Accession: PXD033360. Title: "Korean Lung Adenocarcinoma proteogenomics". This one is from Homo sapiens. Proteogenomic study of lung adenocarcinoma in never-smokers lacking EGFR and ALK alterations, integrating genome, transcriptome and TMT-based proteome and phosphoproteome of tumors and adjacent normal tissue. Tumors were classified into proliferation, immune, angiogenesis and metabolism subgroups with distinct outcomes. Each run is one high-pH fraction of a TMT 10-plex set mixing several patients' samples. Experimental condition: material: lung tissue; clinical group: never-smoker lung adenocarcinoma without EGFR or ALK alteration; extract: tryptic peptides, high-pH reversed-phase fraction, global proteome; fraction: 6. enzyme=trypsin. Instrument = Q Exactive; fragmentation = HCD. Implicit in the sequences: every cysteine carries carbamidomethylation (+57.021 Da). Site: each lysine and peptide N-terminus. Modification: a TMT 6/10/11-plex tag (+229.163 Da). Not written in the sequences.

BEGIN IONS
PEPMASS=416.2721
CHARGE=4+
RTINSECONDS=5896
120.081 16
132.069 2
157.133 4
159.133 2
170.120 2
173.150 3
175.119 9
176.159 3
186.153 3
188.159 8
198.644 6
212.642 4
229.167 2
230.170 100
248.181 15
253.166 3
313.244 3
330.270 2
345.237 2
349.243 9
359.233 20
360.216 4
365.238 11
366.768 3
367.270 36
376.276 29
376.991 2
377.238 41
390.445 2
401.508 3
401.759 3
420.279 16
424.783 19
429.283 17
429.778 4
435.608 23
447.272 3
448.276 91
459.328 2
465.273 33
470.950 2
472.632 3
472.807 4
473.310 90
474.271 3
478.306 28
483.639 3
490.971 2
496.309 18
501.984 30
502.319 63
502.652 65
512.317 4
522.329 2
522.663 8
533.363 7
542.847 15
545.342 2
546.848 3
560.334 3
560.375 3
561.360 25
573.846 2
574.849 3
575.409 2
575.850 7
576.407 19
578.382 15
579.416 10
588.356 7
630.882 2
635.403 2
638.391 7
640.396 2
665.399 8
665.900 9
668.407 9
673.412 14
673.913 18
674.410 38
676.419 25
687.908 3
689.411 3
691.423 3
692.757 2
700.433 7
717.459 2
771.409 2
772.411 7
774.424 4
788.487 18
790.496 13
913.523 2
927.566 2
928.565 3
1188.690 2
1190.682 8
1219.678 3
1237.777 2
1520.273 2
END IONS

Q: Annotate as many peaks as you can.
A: y1 = 376.276 | y2²⁺ = 367.270 | y3²⁺ = 424.783 | y4²⁺ = 473.310 | y7³⁺ = 429.283 | b1 = 377.238 | b2 = 448.276 | b3 = 561.360 | b4 = 717.459 | b4²⁺ = 359.233 | b6²⁺ = 465.273 | y5-NH3²⁺ = 542.847 | b4-NH3 = 700.433 | a1 = 349.243 | a2 = 420.279 | a3 = 533.363 | immonium F = 120.081 | whole tag = 230.170

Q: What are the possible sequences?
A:
1. FAIRPDKK | 99%